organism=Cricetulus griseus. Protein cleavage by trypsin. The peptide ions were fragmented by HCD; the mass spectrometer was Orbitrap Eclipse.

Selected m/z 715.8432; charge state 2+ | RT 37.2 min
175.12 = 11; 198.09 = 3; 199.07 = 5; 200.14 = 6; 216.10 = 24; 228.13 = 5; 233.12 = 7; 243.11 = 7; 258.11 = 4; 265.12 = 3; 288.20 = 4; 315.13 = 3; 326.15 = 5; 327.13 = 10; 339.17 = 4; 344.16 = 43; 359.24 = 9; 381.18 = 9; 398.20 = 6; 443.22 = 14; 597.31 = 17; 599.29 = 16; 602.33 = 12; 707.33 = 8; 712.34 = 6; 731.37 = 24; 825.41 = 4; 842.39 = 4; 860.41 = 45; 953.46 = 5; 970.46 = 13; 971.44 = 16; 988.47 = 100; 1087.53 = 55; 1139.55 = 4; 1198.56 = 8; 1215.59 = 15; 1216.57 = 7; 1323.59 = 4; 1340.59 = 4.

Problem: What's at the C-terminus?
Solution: Residue: arginine (R).

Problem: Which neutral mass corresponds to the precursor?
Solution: With 1.00728 as the proton mass, (m/z − 1.00728) × 2 = 1429.672 Da.

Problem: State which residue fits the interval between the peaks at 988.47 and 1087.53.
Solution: Subtraction gives 99.06, which matches the residue mass of valine (V) (99.07).

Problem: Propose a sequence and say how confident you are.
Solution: TNQVQEENEALR - secure

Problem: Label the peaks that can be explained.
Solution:
* 175.12 = y1
* 198.09 = b2-H2O
* 199.07 = b2-NH3
* 200.14 = int. QV-CO
* 216.10 = b2
* 228.13 = int. QV
* 243.11 = int. NQ
* 258.11 = int. QE
* 288.20 = y2
* 315.13 = int. NEA
* 326.15 = b3-H2O
* 327.13 = b3-NH3
* 344.16 = b3
* 359.24 = y3
* 443.22 = b4
* 599.29 = y10-H2O²⁺
* 602.33 = y5
* 707.33 = precursor-NH3²⁺
* 731.37 = y6
* 842.39 = y7-H2O
* 860.41 = y7
* 970.46 = y8-H2O
* 971.44 = y8-NH3
* 988.47 = y8
* 1087.53 = y9
* 1198.56 = y10-NH3
* 1215.59 = y10

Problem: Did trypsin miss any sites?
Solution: It has none.